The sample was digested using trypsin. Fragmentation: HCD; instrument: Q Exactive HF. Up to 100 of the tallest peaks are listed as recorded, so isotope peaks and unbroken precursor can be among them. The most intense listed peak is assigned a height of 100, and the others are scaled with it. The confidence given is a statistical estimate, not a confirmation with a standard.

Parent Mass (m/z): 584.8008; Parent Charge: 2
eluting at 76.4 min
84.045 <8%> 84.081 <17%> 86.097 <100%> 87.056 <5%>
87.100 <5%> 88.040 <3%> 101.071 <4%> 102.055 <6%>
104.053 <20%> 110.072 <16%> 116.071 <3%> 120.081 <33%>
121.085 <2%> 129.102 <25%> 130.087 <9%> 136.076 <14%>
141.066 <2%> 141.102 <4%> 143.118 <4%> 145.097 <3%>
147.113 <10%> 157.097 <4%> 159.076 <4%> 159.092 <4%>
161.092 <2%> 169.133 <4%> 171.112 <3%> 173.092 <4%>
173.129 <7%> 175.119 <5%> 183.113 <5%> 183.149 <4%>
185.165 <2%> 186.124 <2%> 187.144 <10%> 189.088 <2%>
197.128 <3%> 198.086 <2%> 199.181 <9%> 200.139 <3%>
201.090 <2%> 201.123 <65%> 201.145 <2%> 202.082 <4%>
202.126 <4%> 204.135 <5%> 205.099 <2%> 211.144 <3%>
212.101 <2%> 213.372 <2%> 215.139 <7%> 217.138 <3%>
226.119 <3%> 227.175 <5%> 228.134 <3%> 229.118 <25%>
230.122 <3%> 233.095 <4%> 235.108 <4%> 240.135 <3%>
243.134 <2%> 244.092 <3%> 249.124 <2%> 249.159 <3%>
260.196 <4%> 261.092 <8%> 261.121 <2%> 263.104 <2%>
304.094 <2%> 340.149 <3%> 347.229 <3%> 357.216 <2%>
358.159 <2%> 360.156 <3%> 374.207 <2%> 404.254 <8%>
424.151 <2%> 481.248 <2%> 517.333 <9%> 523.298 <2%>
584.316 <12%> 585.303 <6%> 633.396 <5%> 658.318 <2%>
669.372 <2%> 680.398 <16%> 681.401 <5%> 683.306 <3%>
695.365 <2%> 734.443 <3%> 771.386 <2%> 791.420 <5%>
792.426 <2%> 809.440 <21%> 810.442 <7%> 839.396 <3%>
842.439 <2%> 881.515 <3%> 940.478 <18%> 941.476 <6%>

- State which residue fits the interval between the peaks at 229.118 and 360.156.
  A residue mass of 131.040, that of methionine (M), matches the observed gap of 131.038.

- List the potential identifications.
  #1 DLMEYLGSLK 99%

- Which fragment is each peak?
  84.045: immonium E-H2O, 84.081: immonium K-NH3, 86.097: immonium L/I, 87.100: immonium L/I 13C, 88.040: a_1, 102.055: immonium E, 104.053: immonium M, 129.102: y_1-H2O, 130.087: y_1-NH3, 136.076: immonium Y, 143.118: int LG-CO, 147.113: y_1, 171.112: int LG, 201.123: a_2, 202.126: a_2 13C, 229.118: b_2, 230.122: b_2 13C, 233.095: int ME-CO, 260.196: y_2, 261.092: int ME, 347.229: y_3, 360.156: b_3, 404.254: y_4, 424.151: int MEY, 517.333: y_5, 680.398: y_6, 681.401: y_6 13C, 809.440: y_7, 810.442: y_7 13C, 940.478: y_8, 941.476: y_8 13C

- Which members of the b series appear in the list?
  b2 and b3.

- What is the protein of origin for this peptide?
  Heme-binding protein (CJ263_14780, A0A223V806, Maribacter cobaltidurans), residues 1120 to 1129.

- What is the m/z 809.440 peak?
  You are looking at y_7 at m/z 809.440, which corresponds to the last 7 residues (EYLGSLK), charge 1+.

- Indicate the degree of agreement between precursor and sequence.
  Error +2.1 ppm vs. calculated m/z 584.7996.